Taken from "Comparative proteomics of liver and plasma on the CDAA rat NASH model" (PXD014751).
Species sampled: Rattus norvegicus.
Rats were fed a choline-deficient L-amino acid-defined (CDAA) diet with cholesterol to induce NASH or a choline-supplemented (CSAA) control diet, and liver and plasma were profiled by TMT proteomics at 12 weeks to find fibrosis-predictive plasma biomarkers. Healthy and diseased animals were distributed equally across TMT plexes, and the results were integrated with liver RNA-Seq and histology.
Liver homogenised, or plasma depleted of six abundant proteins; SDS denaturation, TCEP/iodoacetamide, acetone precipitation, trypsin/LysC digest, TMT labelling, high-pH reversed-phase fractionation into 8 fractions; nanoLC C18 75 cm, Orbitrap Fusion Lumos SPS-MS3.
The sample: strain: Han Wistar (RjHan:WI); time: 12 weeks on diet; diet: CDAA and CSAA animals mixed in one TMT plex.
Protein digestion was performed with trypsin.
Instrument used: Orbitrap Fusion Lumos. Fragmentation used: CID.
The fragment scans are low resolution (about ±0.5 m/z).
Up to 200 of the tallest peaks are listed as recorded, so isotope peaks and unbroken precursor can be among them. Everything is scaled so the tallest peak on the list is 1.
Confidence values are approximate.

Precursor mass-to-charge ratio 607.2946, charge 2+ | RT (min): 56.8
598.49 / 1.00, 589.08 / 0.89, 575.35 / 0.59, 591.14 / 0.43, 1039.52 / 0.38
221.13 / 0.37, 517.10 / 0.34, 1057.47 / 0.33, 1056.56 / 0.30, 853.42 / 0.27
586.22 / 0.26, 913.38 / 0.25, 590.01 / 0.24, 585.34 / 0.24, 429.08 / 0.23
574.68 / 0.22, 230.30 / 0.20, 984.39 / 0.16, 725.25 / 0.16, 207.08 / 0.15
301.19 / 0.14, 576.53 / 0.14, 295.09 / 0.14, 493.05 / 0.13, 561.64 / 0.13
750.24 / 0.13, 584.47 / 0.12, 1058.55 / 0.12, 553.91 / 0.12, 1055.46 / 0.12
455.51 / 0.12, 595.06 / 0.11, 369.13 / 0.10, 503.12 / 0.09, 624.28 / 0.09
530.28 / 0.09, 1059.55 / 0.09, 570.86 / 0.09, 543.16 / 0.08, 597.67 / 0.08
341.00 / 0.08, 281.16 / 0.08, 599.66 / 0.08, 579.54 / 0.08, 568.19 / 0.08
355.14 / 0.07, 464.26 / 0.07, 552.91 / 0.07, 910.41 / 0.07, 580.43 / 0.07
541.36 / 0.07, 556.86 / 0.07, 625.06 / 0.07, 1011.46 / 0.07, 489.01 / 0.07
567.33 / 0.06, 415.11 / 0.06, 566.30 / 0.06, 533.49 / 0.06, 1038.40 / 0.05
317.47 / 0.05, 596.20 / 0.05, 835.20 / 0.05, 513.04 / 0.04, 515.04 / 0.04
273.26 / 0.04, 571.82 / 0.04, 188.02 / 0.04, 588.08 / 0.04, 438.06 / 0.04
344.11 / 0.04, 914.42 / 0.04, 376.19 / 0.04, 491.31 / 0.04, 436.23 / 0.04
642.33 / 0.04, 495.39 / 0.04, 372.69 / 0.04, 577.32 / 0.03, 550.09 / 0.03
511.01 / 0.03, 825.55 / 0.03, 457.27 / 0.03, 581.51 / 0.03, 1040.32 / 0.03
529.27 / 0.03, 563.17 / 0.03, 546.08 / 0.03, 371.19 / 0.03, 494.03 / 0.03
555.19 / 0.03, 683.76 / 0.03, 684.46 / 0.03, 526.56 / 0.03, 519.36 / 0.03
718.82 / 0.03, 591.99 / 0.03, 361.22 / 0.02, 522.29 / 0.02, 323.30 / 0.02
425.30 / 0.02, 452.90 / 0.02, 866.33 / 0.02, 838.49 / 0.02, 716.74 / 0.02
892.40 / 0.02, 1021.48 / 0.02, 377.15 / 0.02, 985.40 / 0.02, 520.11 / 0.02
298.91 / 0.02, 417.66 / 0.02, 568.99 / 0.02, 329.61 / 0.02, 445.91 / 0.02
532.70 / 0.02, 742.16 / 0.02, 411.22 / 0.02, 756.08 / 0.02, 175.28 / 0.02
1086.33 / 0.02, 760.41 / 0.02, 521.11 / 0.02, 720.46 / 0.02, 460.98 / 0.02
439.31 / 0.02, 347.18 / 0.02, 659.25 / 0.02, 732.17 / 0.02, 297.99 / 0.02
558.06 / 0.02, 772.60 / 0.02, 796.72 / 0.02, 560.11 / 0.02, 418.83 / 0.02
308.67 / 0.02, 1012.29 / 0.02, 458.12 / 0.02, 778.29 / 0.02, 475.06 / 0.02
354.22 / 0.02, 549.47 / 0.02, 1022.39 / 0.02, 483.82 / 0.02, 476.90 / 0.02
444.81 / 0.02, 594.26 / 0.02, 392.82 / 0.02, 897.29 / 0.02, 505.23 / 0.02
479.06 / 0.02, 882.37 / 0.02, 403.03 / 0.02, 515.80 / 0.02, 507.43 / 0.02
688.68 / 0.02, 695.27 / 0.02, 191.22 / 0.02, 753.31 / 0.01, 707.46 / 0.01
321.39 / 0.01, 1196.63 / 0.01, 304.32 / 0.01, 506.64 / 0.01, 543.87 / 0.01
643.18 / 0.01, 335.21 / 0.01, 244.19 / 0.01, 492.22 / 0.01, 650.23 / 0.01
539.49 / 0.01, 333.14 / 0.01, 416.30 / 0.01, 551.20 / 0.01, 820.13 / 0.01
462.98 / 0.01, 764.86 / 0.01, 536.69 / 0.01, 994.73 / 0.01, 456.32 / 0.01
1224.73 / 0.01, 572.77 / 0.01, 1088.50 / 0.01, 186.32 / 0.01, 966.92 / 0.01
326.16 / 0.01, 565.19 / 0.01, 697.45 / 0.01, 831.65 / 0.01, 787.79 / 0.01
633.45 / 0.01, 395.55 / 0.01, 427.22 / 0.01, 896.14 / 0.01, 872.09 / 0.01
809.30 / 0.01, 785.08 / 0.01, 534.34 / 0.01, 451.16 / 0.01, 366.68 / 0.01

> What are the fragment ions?
| m/z | ion |
|---|---|
| 273.26 | a(1)+ |
| 301.19 | b(1)+ |
| 344.11 | y(3)-NH3+ |
| 361.22 | y(3)+ |
| 436.23 | a(2)+ |
| 464.26 | b(2)+ |
| 598.49 | p-H2O++ |
| 624.28 | b(3)+ |
| 725.25 | b(4)+ |
| 750.24 | y(6)+ |
| 853.42 | b(5)+ |
| 892.40 | b(6)-H2O+ |
| 910.41 | b(6)+ |
| 913.38 | y(7)+ |
| 914.42 | y(7)+ isotope |
| 1011.46 | a(7)+ |
| 1021.48 | b(7)-H2O+ |
| 1039.52 | b(7)+ |

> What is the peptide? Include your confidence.
(tmt)-AYC(cam)TQGER
Match probability: 99%